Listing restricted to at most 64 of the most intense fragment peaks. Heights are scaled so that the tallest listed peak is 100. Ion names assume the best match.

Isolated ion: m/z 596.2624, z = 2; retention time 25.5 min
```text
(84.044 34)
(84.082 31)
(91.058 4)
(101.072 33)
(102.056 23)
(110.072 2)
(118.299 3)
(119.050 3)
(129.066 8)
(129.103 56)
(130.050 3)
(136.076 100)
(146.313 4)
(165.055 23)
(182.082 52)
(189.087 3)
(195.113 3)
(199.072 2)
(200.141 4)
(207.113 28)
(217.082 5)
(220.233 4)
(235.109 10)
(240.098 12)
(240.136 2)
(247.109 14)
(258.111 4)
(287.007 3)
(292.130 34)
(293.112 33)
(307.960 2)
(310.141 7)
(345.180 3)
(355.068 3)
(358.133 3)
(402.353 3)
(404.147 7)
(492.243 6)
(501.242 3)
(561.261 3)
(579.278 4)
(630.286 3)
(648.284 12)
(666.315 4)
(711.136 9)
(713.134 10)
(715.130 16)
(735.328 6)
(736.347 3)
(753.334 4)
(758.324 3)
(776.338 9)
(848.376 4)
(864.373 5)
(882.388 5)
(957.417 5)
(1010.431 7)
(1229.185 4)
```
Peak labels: 182.082 (y1), 310.141 (y2), 957.417 (y8), 235.109 (b2), 492.243 (b4), 579.278 (b5), 666.315 (b6), 753.334 (b7), 882.388 (b8), 1010.431 (b9), 292.130 (y2-18), 293.112 (y2-17), 561.261 (b5-18), 735.328 (b7-18), 864.373 (b8-18), 207.113 (a2), 189.087 (internal-ES-28), 199.072 (internal-ES-18), 200.141 (internal-AK), 217.082 (internal-ES), 240.098 (internal-EQ-18), 258.111 (internal-EQ), 345.180 (internal-KES), 84.044 (immonium E-18), 84.082 (immonium K-17), 101.072 (immonium Q), 102.056 (immonium E), 136.076 (immonium Y)
ID: YAKESSSEQY
Probability: 0.99
PTMs: none
Molecular formula: C51H74N12O21
Monoisotopic mass: 1190.5091 Da
Precursor error: +0.9 ppm
Explained intensity: 67%
From protein: Nuclear protein localization protein 4 homolog (NPLOC4, Q8TAT6)
Species: Homo sapiens
Neutral mass: 1190.510 Da
Stretches of unproven order: Y1-A2, K3-E4

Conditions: Source organism: Homo sapiens. Sample conditions: extract: MHC class I immunoprecipitated peptides. The peptides were not produced by a protease digestion step. Note that the instrument was orbitrap.